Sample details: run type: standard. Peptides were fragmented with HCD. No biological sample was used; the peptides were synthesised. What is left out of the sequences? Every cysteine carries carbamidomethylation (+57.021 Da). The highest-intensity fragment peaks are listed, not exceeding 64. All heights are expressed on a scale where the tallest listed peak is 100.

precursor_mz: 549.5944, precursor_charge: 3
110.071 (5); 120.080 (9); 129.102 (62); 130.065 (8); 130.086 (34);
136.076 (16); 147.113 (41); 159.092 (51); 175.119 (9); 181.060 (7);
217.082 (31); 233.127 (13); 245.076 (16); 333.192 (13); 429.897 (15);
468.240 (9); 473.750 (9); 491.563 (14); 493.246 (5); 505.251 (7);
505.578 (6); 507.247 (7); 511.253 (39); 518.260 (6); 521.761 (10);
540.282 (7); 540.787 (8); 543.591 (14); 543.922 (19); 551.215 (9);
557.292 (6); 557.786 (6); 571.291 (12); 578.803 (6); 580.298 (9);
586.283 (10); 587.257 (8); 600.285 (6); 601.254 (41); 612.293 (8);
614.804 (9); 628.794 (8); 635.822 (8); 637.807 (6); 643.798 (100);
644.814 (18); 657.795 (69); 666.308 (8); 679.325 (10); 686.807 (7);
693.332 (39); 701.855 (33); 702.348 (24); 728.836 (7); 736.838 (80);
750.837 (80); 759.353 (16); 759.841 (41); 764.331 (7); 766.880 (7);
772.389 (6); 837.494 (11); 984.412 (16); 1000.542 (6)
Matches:
1. DEDNARPRSCLWK | 99%
Mods: only the fixed ones; Chemical formula: C68H107N23O23S; Theoretical neutral mass: 1645.7631 Da; Observed mass: 1645.761 Da; Stretches of unproven order: N4-R6, P7-R8, S9-C10
Identified fragments: 750.837 = b12++; 657.795 = b11++; 129.102 = y1-H2O; 159.092 = immonium W; 147.113 = y1; 601.254 = b10++; 511.253 = y12+++; 693.332 = y5; 130.086 = y1-NH3; 701.855 = y11++; 217.082 = a2; 543.922 = precursor-NH3+++; 245.076 = b2; 429.897 = y10+++; 543.591 = precursor-H2O+++; 333.192 = y2; 473.750 = y7++; 468.240 = y11+++; 635.822 = y10-NH3++; 578.803 = y9-NH3++